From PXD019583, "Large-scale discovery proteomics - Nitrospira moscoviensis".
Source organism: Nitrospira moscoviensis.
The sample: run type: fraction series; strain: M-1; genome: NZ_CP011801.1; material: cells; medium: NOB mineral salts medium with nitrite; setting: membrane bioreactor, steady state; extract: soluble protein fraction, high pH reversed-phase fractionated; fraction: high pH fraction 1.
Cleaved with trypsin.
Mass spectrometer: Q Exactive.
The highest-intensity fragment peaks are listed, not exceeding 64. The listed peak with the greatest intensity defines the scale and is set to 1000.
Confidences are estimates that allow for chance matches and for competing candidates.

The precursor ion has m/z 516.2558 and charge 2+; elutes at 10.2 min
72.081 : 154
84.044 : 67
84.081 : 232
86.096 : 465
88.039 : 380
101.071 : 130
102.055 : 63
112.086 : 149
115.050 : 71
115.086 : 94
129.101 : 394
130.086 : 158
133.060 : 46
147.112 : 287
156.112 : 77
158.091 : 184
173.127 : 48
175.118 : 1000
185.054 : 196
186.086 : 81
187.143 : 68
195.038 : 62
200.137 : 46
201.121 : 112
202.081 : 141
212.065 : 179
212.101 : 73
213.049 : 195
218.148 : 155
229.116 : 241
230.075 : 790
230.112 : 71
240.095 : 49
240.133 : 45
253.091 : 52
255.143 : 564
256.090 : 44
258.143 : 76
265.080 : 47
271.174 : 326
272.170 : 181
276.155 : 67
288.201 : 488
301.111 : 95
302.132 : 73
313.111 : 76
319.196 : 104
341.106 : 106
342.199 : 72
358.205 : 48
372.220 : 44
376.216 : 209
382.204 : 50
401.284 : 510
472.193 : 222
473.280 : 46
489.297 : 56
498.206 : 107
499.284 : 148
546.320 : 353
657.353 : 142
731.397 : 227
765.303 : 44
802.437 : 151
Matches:
- DNAGQGLGTAK	99%
Mods: none
Formula: C41H70N14O17
Calculated monoisotopic mass: 1030.5043 Da
Explained intensity: 48%
Bonds covered: 8 of 10
Source protein: Alginate export domain-containing protein (NITMOv2_4425, A0A0K2GIM6)
Residues: 327-337
Neutral mass: 1030.497 Da
Labelled peaks: 230.075 [b2], 86.096 [immonium L/I], 129.101 [y1-H2O], 88.039 [a1], 546.320 [y6], 147.112 [y1], 84.081 [immonium K-NH3], 731.397 [y8], 376.216 [y4], 213.049 [b2-NH3], 212.065 [b2-H2O], 130.086 [y1-NH3], 218.148 [y2], 802.437 [y9], 657.353 [y7-NH3], 202.081 [a2], 101.071 [immonium Q], 201.121 [y2-NH3], 341.106 [b4-NH3], 319.196 [y3], 301.111 [b3], 212.101 [internal GTA-H2O], 230.112 [internal GTA], 84.044 [immonium Q-NH3], 489.297 [y5], 358.205 [y4-H2O], 200.137 [y2-H2O]